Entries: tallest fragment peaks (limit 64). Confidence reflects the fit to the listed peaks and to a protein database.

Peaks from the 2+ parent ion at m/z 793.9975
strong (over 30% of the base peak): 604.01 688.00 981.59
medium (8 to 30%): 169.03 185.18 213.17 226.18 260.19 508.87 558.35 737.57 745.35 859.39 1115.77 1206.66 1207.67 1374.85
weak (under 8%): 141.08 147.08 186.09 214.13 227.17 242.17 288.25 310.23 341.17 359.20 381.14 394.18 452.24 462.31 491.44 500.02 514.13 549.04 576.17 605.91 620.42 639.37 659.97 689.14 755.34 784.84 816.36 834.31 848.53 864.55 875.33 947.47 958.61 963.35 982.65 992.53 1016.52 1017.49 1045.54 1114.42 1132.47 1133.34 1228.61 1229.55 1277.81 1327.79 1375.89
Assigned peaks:
* 147.08 = y(1)
* 260.19 = y(2)
* 359.20 = y(3)
* 981.59 = y(9)
* 491.44 = y(9)++
* 1206.66 = y(11)
* 604.01 = y(11)++
* 1277.81 = y(12)
* 639.37 = y(12)++
* 1374.85 = y(13)
* 688.00 = y(13)++
* 213.17 = b(2)
* 310.23 = b(3)
* 381.14 = b(4)
* 1115.77 = b(11)
* 558.35 = b(11)++
* 1228.61 = b(12)
* 1327.79 = b(13)
* 242.17 = y(2)-H2O
* 341.17 = y(3)-H2O
* 185.18 = a(2)
* 737.57 = y(14)++ or y(7)-H2O
* 982.65 = y(9) 13C
* 1207.67 = y(11) 13C
* 1229.55 = b(12) 13C
* 1375.89 = y(13) 13C
Suggested sequence: IVPAPKPEPVSLVLK [0.99]
Modified residues: none
Molecular formula: C76H131N17O19
Share of listed intensity explained: 64%
Bonds covered: 8 of 14
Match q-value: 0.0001
Protein match: MLX-interacting protein (MLXIP, Q9HAP2)
Protein positions: 557-571
Protein's organism: Homo sapiens
Neutral mass: 1585.980 Da
Order not fixed by the main ion series: I1-V2, P5-K6, P7-S11

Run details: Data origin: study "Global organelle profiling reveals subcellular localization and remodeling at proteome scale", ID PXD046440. Species in the dataset: Homo sapiens and Human coronavirus OC43. Conditions of this sample: strain: HEK293; material: cells. The digest was prepared with trypsin. Fragmentation was carried out by HCD, with Orbitrap Fusion Lumos as the instrument. MS2 resolution: low (0.5 m/z tolerance).